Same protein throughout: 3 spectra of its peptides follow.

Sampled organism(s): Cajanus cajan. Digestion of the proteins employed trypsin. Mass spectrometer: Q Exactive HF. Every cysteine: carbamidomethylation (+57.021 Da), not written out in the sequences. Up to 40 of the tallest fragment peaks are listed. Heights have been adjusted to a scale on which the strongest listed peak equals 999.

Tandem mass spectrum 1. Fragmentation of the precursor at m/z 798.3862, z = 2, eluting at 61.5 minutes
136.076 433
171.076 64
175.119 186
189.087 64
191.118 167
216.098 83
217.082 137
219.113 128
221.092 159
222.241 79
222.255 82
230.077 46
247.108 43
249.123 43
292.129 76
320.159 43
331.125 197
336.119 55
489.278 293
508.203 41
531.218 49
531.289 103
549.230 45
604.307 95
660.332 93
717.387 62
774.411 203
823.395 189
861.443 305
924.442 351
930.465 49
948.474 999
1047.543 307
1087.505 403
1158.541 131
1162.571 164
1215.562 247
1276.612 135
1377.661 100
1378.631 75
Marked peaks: y9+ at 948.474 | y10+ at 1047.543 | y8+ at 861.443 | y4+ at 489.278 | y7+ at 774.411 | internal-TND at 331.125 | y1+ at 175.119 | a2+ at 191.118 | y11+ at 1162.571 | y12+ at 1276.612 | b2+ at 219.113 | y13+ at 1377.661 | y5+ at 604.307 | internal-TN at 216.098 | y6+ at 717.387 | y9-H2O+ at 930.465 | b5-H2O+ at 531.218 | internal-ND at 230.077 | b5+ at 549.230 | b3+ at 320.159 | internal-FT at 249.123
Suggested sequence: AFTNDVSSGLDSNIR
Certainty: 99%
Close rivals: none in contention
Likely also present: TDYGAYTYENLER (2+), giving b2+ at 217.082 | b5+ at 508.203 | y4+ at 531.289 | y5+ at 660.332 | y6+ at 823.395 | y7+ at 924.442 | y8+ at 1087.505 | y9+ at 1158.541 | y10+ at 1215.562 | y11+ at 1378.631

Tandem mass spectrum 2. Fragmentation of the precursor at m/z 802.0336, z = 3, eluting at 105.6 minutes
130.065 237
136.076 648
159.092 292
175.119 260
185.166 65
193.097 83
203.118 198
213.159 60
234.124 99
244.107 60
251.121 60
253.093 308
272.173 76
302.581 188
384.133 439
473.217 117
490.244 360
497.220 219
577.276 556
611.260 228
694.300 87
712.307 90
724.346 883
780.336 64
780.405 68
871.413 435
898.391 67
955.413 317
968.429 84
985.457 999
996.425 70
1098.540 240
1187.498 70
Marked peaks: y8+ at 985.457 | y6+ at 724.346 | Y immonium at 136.076 | y5+ at 577.276 | b3+ at 384.133 | y7+ at 871.413 | y4+ at 490.244 | b8+ at 955.413 | b2+ at 253.093 | W immonium at 159.092 | y1+ at 175.119 | y9+ at 1098.540 | b5+ at 611.260 | b4+ at 497.220 | y4-NH3+ at 473.217 | b6+ at 712.307 | b6-H2O+ at 694.300 | y8-NH3+ at 968.429 | b10-H2O+ at 1187.498 | b7+ at 898.391 | internal-WG at 244.107
Suggested sequence: DHMINTWGYSTINFFSPMSR
Certainty: 99%
Close rivals: none in contention

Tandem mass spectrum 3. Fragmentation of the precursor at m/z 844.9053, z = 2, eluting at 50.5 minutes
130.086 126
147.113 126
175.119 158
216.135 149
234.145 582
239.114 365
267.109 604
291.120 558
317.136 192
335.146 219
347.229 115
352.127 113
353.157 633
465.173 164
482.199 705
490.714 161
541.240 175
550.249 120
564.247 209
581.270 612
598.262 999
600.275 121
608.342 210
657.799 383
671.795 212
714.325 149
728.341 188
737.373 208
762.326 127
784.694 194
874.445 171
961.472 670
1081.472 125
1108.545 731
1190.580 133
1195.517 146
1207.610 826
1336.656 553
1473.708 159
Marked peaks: b10++ at 598.262 | y10+ at 1207.610 | y9+ at 1108.545 | b4+ at 482.199 | y8+ at 961.472 | b3+ at 353.157 | b5+ at 581.270 | internal-HE at 267.109 | y2+ at 234.145 | y11+ at 1336.656 | internal-TH at 239.114 | b3-H2O+ at 335.146 | b11++ at 671.795 | y5+ at 608.342 | b5-NH3+ at 564.247 | b6+ at 728.341 | b9++ at 541.240 | y7+ at 874.445 | b4-NH3+ at 465.173 | y12+ at 1473.708 | y2-H2O+ at 216.135 | b10+ at 1195.517 | y10-NH3+ at 1190.580 | y1+ at 147.113 | y1-NH3+ at 130.086 | b9+ at 1081.472 | y3+ at 347.229
Suggested sequence: NTHEVFSHENFLSK
Certainty: 99%
Close rivals: none in contention

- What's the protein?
  isoamylase (KK1_038091, A0A151RD71).

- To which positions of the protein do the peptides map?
  AFTNDVSSGLDSNIR (171-185), DHMINTWGYSTINFFSPMSR (227-246), NTHEVFSHENFLSK (581-594).

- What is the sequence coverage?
  49 of 688 residues, which is 7%.